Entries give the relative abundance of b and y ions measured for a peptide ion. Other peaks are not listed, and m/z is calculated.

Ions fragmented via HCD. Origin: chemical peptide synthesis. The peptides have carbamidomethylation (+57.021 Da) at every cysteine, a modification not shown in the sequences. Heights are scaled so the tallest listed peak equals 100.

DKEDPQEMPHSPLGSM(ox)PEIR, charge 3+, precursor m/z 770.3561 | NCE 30
175.119 <11> y1
244.129 <30> b2
288.203 <24> y2
373.172 <28> b3
488.199 <70> b4
508.266 <22> y9^2+
514.298 <11> y4
551.782 <9> y10^2+
604.256 <30> b10^2+
620.311 <11> y11^2+
647.772 <39> b11^2+
668.838 <26> y12^2+
713.310 <2> b6
734.358 <11> y13^2+
748.366 <7> y6
752.840 <7> b13^2+
805.387 <20> y7
842.353 <15> b7
898.385 <2> b16^2+
911.435 <100> y16^2+
918.471 <7> y8
968.948 <20> y17^2+
973.393 <22> b8
1015.524 <70> y9
1033.469 <30> y18^2+
1070.446 <2> b9
1102.556 <24> y10
1207.505 <7> b10
1239.615 <2> y11
1294.537 <9> b11
1336.668 <13> y12

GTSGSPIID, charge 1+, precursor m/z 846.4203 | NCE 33
159.076 <3> b2
247.129 <38> y2
360.213 <4> y3
390.162 <18> b5
457.266 <100> y4
487.215 <10> b6
544.298 <4> y5
600.299 <21> b7
713.383 <9> b8

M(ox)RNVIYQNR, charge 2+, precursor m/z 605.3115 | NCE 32
175.119 <80> y1
417.220 <20> y3
531.794 <40> y8^2+
580.284 <80> y4
630.339 <40> b5
693.368 <80> y5
792.436 <40> y6
793.403 <20> b6
906.479 <100> y7

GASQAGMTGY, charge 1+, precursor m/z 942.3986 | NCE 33
129.066 <28> b2
182.081 <27> y1
216.098 <100> b3
239.103 <20> y2
340.150 <58> y3
344.156 <45> b4
415.194 <30> b5
471.191 <18> y4
472.215 <20> b6
599.249 <9> y6
603.255 <12> b7
704.303 <6> b8
761.325 <2> b9
814.340 <1> y8

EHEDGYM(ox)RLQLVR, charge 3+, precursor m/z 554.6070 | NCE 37
175.119 <73> y1
267.109 <100> b2
274.187 <9> y2
387.271 <15> y3
392.761 <9> y6^2+
396.151 <18> b3
515.330 <27> y4
574.245 <6> b9^2+
576.321 <36> y9^2+
628.414 <30> y5
633.835 <27> y10^2+
698.356 <45> y11^2+

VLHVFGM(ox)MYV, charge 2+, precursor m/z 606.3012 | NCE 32
118.086 <22> y1
213.160 <10> b2
281.150 <70> y2
350.219 <59> b3
400.710 <9> b7^2+
449.287 <39> b4
466.230 <13> b8^2+
596.355 <21> b5
653.377 <47> b6
800.412 <44> b7
931.453 <100> b8
1094.516 <15> b9

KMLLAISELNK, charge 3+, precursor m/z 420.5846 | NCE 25
147.113 <6> y1
261.156 <14> y2
295.661 <9> y5^2+
352.203 <5> y6^2+
373.227 <8> b3
374.240 <22> y3
379.236 <2> b7^2+
444.263 <6> y8^2+
486.311 <23> b4
503.282 <16> y4
557.348 <94> b5
590.314 <100> y5
670.432 <12> b6
703.398 <12> y6
774.436 <4> y7

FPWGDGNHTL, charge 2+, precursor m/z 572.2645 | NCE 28
132.102 <11> y1
233.150 <19> y2
245.128 <21> b2
431.208 <9> b3
450.204 <6> y8^2+
456.193 <19> b8^2+
498.730 <100> y9^2+
506.717 <17> b9^2+
541.273 <5> y5
603.256 <4> b5
656.300 <7> y6
713.321 <40> y7
774.321 <5> b7
899.401 <58> y8
911.379 <9> b8
996.453 <10> y9

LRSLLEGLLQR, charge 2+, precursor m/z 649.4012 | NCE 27
175.119 <69> y1
270.192 <29> b2
303.178 <9> y2
416.262 <14> y3
583.393 <11> b5
586.367 <100> y5
592.859 <11> y10^2+
712.435 <66> b6
715.410 <26> y6
769.457 <11> b7
828.494 <26> y7
882.541 <26> b8
941.578 <14> y8
995.625 <29> b9
1028.610 <60> y9
1123.683 <37> b10

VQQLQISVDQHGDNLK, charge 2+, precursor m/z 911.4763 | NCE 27
147.113 <6> y1
228.134 <55> b2
260.197 <6> y2
356.193 <85> b3
374.240 <12> y3
469.277 <36> b4
489.267 <6> y4
546.288 <24> y5
597.336 <30> b5
677.341 <6> y12^2+
683.347 <21> y6
710.420 <27> b6
733.884 <9> y13^2+
797.452 <3> b7
797.913 <30> y14^2+
811.406 <21> y7
838.424 <3> b15^2+
861.942 <9> y15^2+
926.433 <36> y8
1011.547 <3> b9
1025.501 <21> y9
1112.533 <100> y10
1225.617 <55> y11
1276.664 <6> b11
1353.676 <33> y12
1448.713 <6> b13
1466.760 <24> y13
1594.818 <12> y14

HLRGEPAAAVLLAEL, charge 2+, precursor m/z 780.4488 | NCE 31
132.102 <2> y1
261.145 <3> y2
332.182 <3> y3
416.725 <6> b8^2+
445.266 <2> y4
452.243 <52> b9^2+
501.778 <100> b10^2+
558.320 <62> b11^2+
593.315 <3> b5
614.862 <24> b12^2+
650.380 <14> b13^2+
714.902 <5> b14^2+
761.405 <1> b7
832.442 <2> b8
903.480 <12> b9
1002.548 <17> b10
1115.632 <11> b11
1228.716 <4> b12
1299.753 <3> b13